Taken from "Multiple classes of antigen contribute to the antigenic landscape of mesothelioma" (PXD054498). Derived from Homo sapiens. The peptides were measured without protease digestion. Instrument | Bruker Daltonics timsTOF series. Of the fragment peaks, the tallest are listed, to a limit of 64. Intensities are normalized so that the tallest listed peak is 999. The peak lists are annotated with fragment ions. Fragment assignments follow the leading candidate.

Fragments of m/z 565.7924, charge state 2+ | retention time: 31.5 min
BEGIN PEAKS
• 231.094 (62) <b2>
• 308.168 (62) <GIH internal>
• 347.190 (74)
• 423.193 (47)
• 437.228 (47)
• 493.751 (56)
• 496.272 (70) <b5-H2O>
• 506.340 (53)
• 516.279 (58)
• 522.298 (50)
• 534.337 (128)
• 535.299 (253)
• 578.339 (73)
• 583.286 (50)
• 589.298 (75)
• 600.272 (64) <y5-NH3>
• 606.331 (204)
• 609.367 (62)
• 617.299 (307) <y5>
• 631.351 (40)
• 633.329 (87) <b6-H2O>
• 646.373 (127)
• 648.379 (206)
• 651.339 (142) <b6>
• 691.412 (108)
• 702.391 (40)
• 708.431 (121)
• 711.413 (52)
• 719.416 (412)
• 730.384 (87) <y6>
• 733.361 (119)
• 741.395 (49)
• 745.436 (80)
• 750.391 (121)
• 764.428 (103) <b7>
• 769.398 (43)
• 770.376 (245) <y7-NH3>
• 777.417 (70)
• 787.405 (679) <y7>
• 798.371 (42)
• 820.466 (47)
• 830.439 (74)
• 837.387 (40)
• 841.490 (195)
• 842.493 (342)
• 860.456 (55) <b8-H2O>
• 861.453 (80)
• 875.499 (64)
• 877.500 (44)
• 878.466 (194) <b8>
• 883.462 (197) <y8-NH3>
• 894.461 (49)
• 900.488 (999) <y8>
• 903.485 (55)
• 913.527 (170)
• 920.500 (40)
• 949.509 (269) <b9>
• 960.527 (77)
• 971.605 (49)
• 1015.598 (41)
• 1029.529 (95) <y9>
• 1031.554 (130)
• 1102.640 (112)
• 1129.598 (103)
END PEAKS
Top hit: TEIGIHLNAY (confidence 0.99)
Mods: none
Bonds covered: 9 of 9
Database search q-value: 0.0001
From protein: Interferon-induced GTP-binding protein Mx2 (MX2, P20592)
Position in protein: 624-633
Species: Homo sapiens
Order not shown by the fragments: none
Looks chimeric with: SEAPVDLASKL [z=2] - y6 646.37, y7 745.44, y8 842.49, y9 913.53